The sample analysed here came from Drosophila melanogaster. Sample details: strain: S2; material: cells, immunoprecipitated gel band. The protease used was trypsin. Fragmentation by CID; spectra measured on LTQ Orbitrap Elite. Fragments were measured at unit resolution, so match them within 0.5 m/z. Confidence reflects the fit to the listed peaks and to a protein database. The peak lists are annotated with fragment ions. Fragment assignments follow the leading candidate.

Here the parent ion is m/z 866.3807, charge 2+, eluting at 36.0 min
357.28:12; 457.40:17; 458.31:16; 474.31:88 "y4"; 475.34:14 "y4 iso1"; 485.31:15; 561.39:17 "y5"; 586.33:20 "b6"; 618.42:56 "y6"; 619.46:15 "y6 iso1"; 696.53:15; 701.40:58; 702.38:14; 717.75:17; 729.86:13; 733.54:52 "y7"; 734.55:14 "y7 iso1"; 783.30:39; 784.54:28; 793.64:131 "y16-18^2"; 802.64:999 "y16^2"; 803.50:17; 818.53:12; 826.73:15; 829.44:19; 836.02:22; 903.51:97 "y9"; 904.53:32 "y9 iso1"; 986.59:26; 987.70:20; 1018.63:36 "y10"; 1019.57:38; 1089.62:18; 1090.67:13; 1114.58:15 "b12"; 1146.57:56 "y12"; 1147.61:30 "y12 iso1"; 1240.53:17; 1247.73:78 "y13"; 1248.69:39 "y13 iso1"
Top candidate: GAP[+15.9949]GWTGADGLDGSP[+15.9949]GER
Assignment confidence: medium
Observed mass: 1730.747 Da